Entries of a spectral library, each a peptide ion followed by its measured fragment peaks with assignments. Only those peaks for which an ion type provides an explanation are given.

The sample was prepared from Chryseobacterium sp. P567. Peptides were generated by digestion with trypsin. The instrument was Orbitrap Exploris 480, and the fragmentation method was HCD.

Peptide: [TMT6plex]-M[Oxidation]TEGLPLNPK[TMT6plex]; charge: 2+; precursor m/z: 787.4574
230.17:21.2[intact tag]  325.19:1.6[int(PLN)]  376.28:10.2[y1]
377.21:1.9[b1]  414.25:1.8[b2-CH4SO]  473.33:30.5[y2]
543.30:4.0[b3-CH4SO]  587.37:6.5[y3]  600.32:6.3[b4-CH4SO]
664.32:3.3[b4]  700.46:1.4[y4]  713.40:16.4[b5-CH4SO]
749.41:2.7[a5]  755.46:100.0[precursor-CH4SO(2+)]  777.40:6.9[b5]
778.95:2.6[precursor-NH3(2+)]  797.51:21.5[y5]  910.59:1.8[y6]
923.54:3.9[b7-CH4SO]  967.61:3.5[y7]  1037.58:10.6[b8-CH4SO]
1096.65:3.9[y8]  1101.58:2.9[b8]  1197.71:3.3[y9]
ID confidence: near certain

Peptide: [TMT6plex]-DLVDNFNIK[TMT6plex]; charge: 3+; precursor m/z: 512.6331
120.08:100.0[imm. F]  230.08:5.0[int(DN)]  230.17:18.8[intact tag]
234.12:2.6[int(NF-CO)]  262.12:4.8[int(NF)]  345.20:16.0[b1]
359.25:1.5[y1-NH3]  376.28:78.2[y1]  430.29:8.7[a2]
458.28:44.7[b2]  471.35:1.3[y2-H2O]  489.36:29.5[y2]
529.35:4.9[a3]  557.35:30.5[b3]  586.38:17.2[y3-NH3]
603.40:29.2[y3]  672.38:55.3[b4]  733.45:3.4[y4-NH3]
750.47:2.1[y4]  758.42:6.0[a5]  768.41:3.6[b5-H2O]
769.40:3.5[b5-NH3]  786.42:48.8[b5]  905.49:2.9[a6]
933.49:6.1[b6]  1019.53:1.2[a7]  1030.50:2.6[b7-NH3]
1047.53:3.6[b7]
ID confidence: near certain

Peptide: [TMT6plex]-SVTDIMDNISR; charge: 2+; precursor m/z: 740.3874
112.09:6.0[imm. R-NH3]  158.09:10.7[y1-NH3]  175.12:38.1[y1]
229.12:6.3[int(DI)]  230.08:6.2[int(DN)]  230.17:75.0[intact tag]
245.12:13.2[y2-NH3]  289.21:10.5[a1]  317.20:39.8[b1]
343.16:5.6[int(DNI)]  388.28:11.8[a2]  416.27:15.2[b2]
472.25:9.5[y4-NH3]  489.28:100.0[y4]  517.31:8.6[b3]
632.35:81.1[b4]  731.38:30.5[precursor-H2O(2+)]  735.34:9.2[y6]
745.43:41.8[b5]  848.42:50.3[y7]  876.47:10.5[b6]
963.45:14.0[y8]  991.50:54.5[b7]  1064.50:27.4[y9]
1105.54:36.4[b8]  1163.57:20.2[y10]
ID confidence: near certain

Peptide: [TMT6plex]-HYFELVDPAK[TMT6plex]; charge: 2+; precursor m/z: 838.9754
110.07:2.5[imm. H]  136.08:1.6[imm. Y]  230.17:56.2[intact tag]
283.14:1.2[int(YF-CO)]  311.14:1.2[int(YF)]  339.23:11.6[a1]
367.23:33.2[b1]  376.28:23.1[y1]  440.18:1.8[int(YFE)]
447.31:4.0[y2]  502.30:4.8[a2]  526.36:2.0[y3-H2O]
530.29:16.5[b2]  544.37:100.0[y3]  649.37:2.5[a3]
659.39:11.6[y4]  677.36:8.8[b3]  758.46:4.4[y5]
778.41:3.3[a4]  806.40:18.1[b4]  871.54:4.2[y6]
891.49:2.5[a5]  892.49:2.8[a5 13C]  919.49:10.8[b5]
920.49:11.6[b5 13C]  990.56:1.3[a6]  1000.59:2.8[y7]
1018.56:6.2[b6]  1133.58:20.3[b7]  1147.66:3.4[y8]
1310.72:2.5[y9]
ID confidence: near certain

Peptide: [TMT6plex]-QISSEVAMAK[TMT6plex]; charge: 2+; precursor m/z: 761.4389
230.17:97.2[intact tag]  330.23:32.8[a1]  358.23:100.0[b1]
376.28:45.3[y1]  443.32:13.9[a2]  447.31:38.9[y2]
471.31:45.0[b2]  530.35:2.5[a3]  540.34:2.2[b3-H2O]
558.34:24.5[b3]  578.35:34.9[y3]  617.38:3.5[a4]
627.37:2.8[b4-H2O]  645.38:11.7[b4]  649.39:48.4[y4]
746.43:15.4[a5]  748.46:27.1[y5]  752.43:16.7[precursor-H2O(2+)]
752.93:25.0[precursor-NH3(2+)]  756.41:5.0[b5-H2O]  774.42:56.3[b5]
845.49:5.9[a6]  873.49:43.6[b6]  877.50:13.6[y6]
944.52:47.5[b7]  964.53:22.9[y7]  1033.55:3.3[y8-H2O]
1051.56:56.0[y8]  1075.56:31.4[b8]  1146.60:22.2[b9]
1164.65:47.8[y9]
ID confidence: near certain

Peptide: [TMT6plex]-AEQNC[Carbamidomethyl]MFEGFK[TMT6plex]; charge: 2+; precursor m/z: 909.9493
120.08:9.0[imm. F]  230.17:100.0[intact tag]  273.21:18.5[a1]
301.21:29.2[b1]  376.28:44.6[y1]  402.25:16.8[a2]
430.25:39.2[b2]  523.34:12.2[y2]  530.31:9.0[a3]
558.31:27.1[b3]  580.37:64.3[y3]  644.36:7.7[a4]
672.35:21.1[b4]  691.40:3.3[y4-H2O]  709.41:28.8[y4]
804.39:13.2[a5]  832.38:24.5[b5]  856.48:25.7[y5]
900.94:13.4[precursor-H2O(2+)]  901.44:41.1[precursor-NH3(2+)]  935.43:9.4[a6]
963.42:25.7[b6]  987.52:16.3[y6]  1082.50:9.2[a7]
1110.49:21.7[b7]  1130.52:2.9[y7-NH3]  1147.55:18.8[y7]
1211.54:7.5[a8]  1222.50:3.5[b8-NH3]  1239.53:29.4[b8]
1244.56:2.9[y8-NH3]  1261.59:15.0[y8]  1296.55:16.1[b9]
1372.63:5.0[y9-NH3]  1389.65:12.3[y9]  1415.63:7.9[a10]
1443.62:12.1[b10]  1518.69:11.8[y10]
ID confidence: near certain